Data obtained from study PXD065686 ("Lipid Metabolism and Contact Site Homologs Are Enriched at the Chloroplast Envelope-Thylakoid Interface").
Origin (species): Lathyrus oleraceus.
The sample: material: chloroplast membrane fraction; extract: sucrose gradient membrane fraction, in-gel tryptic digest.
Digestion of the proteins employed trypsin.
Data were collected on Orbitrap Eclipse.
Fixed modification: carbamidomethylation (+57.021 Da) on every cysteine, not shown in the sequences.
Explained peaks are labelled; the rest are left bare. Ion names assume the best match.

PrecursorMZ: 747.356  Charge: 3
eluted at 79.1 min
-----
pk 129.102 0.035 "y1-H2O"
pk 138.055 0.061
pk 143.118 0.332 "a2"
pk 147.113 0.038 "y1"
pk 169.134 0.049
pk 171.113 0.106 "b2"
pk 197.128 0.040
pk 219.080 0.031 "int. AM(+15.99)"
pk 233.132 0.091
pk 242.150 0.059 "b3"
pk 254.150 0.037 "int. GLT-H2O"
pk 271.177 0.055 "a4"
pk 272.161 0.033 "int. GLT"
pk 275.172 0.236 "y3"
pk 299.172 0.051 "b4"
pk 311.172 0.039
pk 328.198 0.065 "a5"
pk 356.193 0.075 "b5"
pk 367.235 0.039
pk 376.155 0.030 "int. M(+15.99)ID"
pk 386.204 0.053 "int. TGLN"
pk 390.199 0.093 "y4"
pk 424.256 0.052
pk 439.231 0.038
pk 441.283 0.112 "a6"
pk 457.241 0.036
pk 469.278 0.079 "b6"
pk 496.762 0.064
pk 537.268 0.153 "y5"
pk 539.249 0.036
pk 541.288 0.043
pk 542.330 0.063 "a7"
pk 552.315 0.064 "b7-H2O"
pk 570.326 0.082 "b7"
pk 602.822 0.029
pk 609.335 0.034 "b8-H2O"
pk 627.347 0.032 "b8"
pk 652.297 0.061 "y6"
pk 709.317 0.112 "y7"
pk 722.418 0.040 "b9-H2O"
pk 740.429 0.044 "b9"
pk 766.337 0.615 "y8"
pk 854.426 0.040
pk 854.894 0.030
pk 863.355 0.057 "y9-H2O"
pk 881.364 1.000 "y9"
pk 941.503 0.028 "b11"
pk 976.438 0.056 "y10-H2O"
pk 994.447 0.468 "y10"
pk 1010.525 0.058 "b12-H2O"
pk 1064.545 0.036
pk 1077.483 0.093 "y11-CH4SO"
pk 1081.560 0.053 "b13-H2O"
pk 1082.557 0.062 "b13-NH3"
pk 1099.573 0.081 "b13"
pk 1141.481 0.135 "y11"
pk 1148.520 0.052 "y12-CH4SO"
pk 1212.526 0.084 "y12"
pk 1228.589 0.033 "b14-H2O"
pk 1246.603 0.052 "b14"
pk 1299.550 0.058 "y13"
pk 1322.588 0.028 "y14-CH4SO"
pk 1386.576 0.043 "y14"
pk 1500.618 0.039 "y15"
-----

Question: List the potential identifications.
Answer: GLAGGLTGLNSSAM(+15.99)IDGGDFDGAK
Certainty: firm
Lower-ranked matches: nothing close